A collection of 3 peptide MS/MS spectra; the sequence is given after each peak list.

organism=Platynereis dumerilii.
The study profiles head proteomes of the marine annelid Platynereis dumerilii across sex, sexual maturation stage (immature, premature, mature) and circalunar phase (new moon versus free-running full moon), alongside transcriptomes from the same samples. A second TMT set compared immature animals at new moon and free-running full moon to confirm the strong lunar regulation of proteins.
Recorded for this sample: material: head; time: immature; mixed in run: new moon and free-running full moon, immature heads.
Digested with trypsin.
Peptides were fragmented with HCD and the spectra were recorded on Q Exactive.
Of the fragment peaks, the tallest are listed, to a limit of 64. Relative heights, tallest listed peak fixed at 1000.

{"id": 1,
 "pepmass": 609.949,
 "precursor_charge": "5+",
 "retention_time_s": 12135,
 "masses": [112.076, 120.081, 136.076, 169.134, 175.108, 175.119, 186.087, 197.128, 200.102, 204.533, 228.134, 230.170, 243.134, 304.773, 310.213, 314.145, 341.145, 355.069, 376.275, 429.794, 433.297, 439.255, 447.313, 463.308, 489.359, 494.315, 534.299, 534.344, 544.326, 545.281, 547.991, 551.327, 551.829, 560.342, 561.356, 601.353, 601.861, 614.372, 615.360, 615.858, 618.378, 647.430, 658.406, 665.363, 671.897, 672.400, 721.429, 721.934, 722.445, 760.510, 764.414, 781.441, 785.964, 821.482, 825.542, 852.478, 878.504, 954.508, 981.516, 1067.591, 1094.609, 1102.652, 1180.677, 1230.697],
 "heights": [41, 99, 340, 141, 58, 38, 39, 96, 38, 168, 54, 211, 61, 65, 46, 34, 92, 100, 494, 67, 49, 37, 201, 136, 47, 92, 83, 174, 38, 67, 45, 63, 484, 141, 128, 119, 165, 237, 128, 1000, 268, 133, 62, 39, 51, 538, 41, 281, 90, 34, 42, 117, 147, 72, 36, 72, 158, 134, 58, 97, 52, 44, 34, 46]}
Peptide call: (+229.16)-K(+229.16)GTLEDQIVQANPVLEAYGNAK(+229.16)
Posterior probability: 99%
Peak labels: 615.858 [b7++] | 672.400 [b8++] | 376.275 [y1] | 551.829 [b6++] | 136.076 [imm. Y] | 721.934 [b9++] | 618.378 [y4] | 230.170 [cleaved tag] | 447.313 [y2] | 878.504 [b12++] | 785.964 [b10++] | 169.134 [int PV-CO] | 561.356 [y3] | 601.353 [y4-NH3] | 781.441 [y5] | 197.128 [int PV] | 494.315 [b5++] | 852.478 [y6] | 821.482 [b11++] | 429.794 [b4++] | 243.134 [int LE] | 981.516 [y7] | 228.134 [int VQ] | 1094.609 [y8] | 310.213 [int PVL] | 1102.652 [b6] | 764.414 [y5-NH3] | 186.087 [int AN] | 200.102 [int QA] | 544.326 [y3-NH3] | 439.255 [int PVLE] | 314.145 [int QAN]

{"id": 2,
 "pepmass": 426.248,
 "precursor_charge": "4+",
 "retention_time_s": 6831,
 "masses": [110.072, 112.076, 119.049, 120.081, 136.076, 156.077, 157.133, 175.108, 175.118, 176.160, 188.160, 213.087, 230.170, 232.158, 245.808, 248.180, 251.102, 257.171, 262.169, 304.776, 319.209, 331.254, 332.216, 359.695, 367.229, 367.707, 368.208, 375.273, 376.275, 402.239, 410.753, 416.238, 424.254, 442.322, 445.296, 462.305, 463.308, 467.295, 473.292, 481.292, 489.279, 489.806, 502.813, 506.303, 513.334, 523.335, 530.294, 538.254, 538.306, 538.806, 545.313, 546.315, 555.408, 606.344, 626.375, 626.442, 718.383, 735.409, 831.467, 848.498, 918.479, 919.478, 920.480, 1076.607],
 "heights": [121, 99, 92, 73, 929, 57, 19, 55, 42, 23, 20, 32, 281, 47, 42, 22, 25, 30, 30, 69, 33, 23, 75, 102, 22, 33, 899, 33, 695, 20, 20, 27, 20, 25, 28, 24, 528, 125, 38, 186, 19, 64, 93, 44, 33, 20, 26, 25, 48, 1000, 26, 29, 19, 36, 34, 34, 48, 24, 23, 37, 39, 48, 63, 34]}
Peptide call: (+229.16)-HRPDLLDYSK(+229.16)
Posterior probability: 99%
Peak labels: 538.806 [b7++] | 136.076 [imm. Y] | 368.208 [b4++] | 376.275 [y1] | 463.308 [y2] | 230.170 [cleaved tag] | 481.292 [b6++] | 110.072 [imm. H] | 359.695 [b4-NH3++] | 718.383 [b4-NH3] | 232.158 [y2++] | 506.303 [b2-NH3] | 245.808 [b4+++] | 848.498 [b5] | 1076.607 [b7] | 626.375 [y3] | 213.087 [int PD] | 262.169 [b2++] | 445.296 [y2-H2O] | 416.238 [b5-NH3++] | 530.294 [b7-NH3++] | 251.102 [int YS] | 735.409 [b4] | 831.467 [b5-NH3] | 367.229 [b1] | 523.335 [b2]

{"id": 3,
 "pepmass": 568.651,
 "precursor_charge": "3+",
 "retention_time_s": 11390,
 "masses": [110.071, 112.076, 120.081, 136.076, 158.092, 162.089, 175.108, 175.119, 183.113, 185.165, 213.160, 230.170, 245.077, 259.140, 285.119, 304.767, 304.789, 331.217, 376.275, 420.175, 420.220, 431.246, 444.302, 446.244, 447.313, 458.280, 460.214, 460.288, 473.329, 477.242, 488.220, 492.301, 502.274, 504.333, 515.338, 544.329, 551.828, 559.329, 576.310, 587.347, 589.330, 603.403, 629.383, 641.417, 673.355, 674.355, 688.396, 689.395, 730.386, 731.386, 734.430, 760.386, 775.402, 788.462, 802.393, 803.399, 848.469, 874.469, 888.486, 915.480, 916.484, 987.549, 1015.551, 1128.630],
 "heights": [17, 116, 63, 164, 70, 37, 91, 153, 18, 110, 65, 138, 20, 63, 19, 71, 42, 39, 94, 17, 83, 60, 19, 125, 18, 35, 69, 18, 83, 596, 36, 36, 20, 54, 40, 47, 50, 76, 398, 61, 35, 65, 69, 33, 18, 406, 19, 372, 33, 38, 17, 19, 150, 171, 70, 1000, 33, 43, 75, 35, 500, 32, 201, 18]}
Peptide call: (+229.16)-TDIDEIVLVGGSTR
Posterior probability: 99%
Peak labels: 803.399 [b5] | 477.242 [y5] | 916.484 [b6] | 674.355 [b4] | 576.310 [y6] | 689.395 [y7] | 1015.551 [b7] | 788.462 [y8] | 175.119 [y1] | 775.402 [a5] | 230.170 [cleaved tag] | 446.244 [b2] | 185.165 [int IV-CO] | 420.220 [y4] | 559.329 [b3] | 888.486 [a6] | 158.092 [y1-NH3] | 460.214 [y5-NH3] | 213.160 [int IV] | 259.140 [y2-NH3] | 331.217 [b1] | 987.549 [a7] | 245.077 [int DE] | 1128.630 [b8]